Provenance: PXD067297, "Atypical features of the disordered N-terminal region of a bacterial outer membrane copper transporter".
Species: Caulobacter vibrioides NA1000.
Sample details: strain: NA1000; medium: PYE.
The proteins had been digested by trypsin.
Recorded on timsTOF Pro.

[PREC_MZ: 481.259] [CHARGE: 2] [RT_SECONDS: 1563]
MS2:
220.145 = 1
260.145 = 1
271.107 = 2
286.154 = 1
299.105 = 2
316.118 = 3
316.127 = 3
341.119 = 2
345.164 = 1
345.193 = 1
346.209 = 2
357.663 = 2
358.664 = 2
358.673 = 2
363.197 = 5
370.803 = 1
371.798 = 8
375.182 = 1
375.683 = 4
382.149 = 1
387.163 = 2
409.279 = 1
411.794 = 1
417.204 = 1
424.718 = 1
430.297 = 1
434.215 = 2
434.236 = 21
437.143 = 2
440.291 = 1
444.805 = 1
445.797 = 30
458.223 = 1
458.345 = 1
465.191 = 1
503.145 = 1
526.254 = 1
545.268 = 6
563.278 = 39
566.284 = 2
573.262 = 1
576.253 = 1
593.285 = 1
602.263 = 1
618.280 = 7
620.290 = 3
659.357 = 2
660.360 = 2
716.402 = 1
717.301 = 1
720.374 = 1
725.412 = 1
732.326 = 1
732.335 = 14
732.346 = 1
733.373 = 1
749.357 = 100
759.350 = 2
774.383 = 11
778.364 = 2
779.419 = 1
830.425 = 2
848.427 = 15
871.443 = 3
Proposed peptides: {"LVWEASTR": "99%"}
PTMs: none
Elemental formula: C43H68N12O13
Calculated monoisotopic mass: 960.5029 Da
Backbone bonds with an ion: 5 of 7
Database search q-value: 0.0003
Species: Caulobacter vibrioides
Order not fixed by the main ion series: S6-R8
Marked peaks: {"internal VW": 286.154, "internal WE": 316.127, "y3": 363.197, "y6 2+": 375.182, "internal WEA": 387.163, "y7 2+": 424.718, "y4": 434.236, "y5-H2O": 545.268, "y5": 563.278, "y6-NH3": 732.335, "y6": 749.357, "y7": 848.427}